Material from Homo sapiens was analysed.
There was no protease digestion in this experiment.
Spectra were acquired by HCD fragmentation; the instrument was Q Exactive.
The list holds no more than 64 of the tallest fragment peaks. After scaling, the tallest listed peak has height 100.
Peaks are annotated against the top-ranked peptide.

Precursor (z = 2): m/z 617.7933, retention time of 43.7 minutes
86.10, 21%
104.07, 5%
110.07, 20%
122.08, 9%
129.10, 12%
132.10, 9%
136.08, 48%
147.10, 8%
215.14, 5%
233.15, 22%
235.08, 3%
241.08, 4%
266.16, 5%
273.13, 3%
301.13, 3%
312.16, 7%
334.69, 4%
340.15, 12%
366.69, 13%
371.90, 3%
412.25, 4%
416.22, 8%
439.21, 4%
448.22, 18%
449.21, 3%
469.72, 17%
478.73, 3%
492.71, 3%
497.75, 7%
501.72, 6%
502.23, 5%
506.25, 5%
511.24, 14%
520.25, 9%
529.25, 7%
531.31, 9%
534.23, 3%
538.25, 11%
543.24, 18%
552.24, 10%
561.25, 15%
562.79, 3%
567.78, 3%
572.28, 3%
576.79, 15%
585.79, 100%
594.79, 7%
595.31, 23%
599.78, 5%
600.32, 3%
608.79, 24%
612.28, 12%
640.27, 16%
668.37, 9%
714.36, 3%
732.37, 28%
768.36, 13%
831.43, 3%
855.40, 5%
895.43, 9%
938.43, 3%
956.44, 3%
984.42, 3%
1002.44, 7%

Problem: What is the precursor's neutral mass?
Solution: Neutral mass = 2 × (m/z − 1.00728) = 1233.572 Da.

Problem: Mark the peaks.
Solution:
- y1, 132.10
- y2, 233.15
- y5, 595.31
- y6, 732.37
- y6++, 366.69
- y7, 895.43
- y7++, 448.22
- y8++, 497.75
- b2, 241.08
- b3, 340.15
- b5, 640.27
- b6, 768.36
- b7, 855.40
- b8, 1002.44
- b8++, 501.72
- b9++, 552.24
- y2-H2O, 215.14
- y4-H2O, 449.21
- y5-CH4SO, 531.31
- y6-CH4SO, 668.37
- y6-H2O, 714.36
- y6-CH4SO++, 334.69
- y7-CH4SO, 831.43
- y7-CH4SO++, 416.22
- y7-H2O++, 439.21
- b8-CH4SO, 938.43
- b8-H2O, 984.42
- b8-H2O++, 492.71
- b9-H2O++, 543.24
- a3, 312.16
- a5, 612.28
- p-CH4SO++, 585.79
- p-H2O++, 608.79
- int SM[Oxidation], 235.08
- int HK, 266.16
- int YH-CO, 273.13
- int YH, 301.13
- immonium L/I, 86.10
- immonium H, 110.07
- immonium Y, 136.08

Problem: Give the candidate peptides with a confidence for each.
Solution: [Gln->pyro-Glu]-QEVYHKSM[Oxidation]TL
Confidence: high, 99%
Lower-ranked matches: none close